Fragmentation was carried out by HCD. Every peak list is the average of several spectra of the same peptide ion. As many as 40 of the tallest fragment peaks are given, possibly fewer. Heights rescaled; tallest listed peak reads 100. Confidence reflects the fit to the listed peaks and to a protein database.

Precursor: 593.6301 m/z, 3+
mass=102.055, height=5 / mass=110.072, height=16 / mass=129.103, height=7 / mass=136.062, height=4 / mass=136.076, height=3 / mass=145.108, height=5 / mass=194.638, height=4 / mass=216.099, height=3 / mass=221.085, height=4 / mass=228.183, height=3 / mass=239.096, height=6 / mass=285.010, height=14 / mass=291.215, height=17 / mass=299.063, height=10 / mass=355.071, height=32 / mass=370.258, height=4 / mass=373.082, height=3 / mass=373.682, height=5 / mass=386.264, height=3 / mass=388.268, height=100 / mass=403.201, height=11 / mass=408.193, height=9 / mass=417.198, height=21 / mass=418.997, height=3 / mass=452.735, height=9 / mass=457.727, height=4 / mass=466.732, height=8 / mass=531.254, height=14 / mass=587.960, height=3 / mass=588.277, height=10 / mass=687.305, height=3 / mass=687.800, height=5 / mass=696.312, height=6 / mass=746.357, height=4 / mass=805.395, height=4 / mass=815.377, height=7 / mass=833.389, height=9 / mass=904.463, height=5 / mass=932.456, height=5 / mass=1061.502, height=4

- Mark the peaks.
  [(291.215, "y1"), (388.268, "y2"), (194.638, "y2++"), (746.357, "b5"), (373.682, "b5++"), (833.389, "b6"), (417.198, "b6++"), (932.456, "b7"), (466.732, "b7++"), (1061.502, "b8"), (531.254, "b8++"), (588.277, "b9++"), (696.312, "b11++"), (370.258, "y2-H2O"), (815.377, "b6-H2O"), (408.193, "b6-H2O++"), (457.727, "b7-H2O++"), (687.305, "b11-H2O++"), (687.800, "b11-NH3++"), (805.395, "a6"), (904.463, "a7"), (587.960, "prec-NH3+++"), (216.099, "internal NT"), (102.055, "imm E"), (145.108, "whole tag")]

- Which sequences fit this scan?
  1. (itraq4)-DRSENSVENTDPK(itraq4) (99%)